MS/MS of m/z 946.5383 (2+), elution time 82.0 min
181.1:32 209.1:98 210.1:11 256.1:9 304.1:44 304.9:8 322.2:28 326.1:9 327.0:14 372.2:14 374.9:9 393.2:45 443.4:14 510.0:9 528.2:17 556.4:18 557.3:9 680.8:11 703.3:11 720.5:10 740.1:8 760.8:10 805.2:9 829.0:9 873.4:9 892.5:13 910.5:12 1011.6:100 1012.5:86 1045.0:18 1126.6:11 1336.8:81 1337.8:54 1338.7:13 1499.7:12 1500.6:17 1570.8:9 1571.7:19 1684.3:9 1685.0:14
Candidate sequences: {"HAIAYPIDPILALEISR": 0.90}
Mods: none
Calculated monoisotopic mass: 1891.0567 Da
Bonds covered: 6 of 16
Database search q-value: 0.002
Peptide ends: one end was not made by the enzyme
Stretches of unproven order: H1-A2, P6-I7, P9-R17
Peak assignments: 181.1 (a2), 209.1 (b2), 304.1 (b3-H2O), 322.2 (b3), 374.9 (y3 or b4-H2O), 393.2 (b4), 528.2 (a5), 556.4 (b5), 557.3 (b5 iso1), 1011.6 (y9), 1126.6 (y10), 1336.8 (y12), 1337.8 (y12 iso1), 1499.7 (y13 or b14-H2O), 1570.8 (y14)

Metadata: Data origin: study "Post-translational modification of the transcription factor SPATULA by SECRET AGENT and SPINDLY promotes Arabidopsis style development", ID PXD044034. The biological source of the sample is Arabidopsis thaliana. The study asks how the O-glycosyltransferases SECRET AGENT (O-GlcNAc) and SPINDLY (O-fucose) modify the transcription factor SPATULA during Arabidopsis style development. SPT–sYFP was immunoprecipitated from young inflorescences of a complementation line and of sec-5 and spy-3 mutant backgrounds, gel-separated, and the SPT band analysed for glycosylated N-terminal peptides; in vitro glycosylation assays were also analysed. The sample: material: inflorescence. Protein cleavage by trypsin. Fragment spectra were generated by HCD and measured on Orbitrap Fusion. The fragment scans are low resolution (about ±0.5 m/z).